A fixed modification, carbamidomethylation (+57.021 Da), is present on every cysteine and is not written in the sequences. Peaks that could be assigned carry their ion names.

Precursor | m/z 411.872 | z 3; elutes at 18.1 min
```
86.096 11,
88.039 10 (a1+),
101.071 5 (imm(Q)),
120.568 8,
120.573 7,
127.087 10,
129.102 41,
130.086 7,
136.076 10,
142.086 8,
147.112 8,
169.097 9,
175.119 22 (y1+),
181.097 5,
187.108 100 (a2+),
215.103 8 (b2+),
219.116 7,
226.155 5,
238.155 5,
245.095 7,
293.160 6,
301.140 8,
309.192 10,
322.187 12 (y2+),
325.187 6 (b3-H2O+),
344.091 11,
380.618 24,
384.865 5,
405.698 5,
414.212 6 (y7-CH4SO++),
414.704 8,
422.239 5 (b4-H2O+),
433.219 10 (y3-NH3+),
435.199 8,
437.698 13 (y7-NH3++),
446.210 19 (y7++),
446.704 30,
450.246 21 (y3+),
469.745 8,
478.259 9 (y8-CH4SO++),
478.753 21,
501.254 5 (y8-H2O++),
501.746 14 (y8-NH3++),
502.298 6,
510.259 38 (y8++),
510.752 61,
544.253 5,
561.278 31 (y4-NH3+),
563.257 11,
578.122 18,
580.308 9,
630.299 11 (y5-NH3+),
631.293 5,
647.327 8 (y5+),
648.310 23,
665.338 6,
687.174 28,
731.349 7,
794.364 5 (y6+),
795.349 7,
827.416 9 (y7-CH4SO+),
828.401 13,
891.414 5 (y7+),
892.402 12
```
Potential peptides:
  DVKPM[Oxidation]S[Dehydrated]QQFR (0.85)
Modifications: oxidation on M5 and dehydration on S6
Elemental formula: C53H84N16O16S
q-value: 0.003
Source protein: Zinc finger protein sdc-3 (sdc-3, P34706)
Position in protein: 2009-2018
Organism: Caenorhabditis elegans
Measured neutral mass: 1232.594 Da

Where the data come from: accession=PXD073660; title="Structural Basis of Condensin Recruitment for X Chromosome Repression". Species: Caenorhabditis elegans. Sample details: treatment: BS3 cross-linking; dose: 0.5 mM BS3; extract: in-gel trypsin digest of cross-linked bands. The digest was prepared with trypsin. Note that the instrument was Orbitrap Ascend.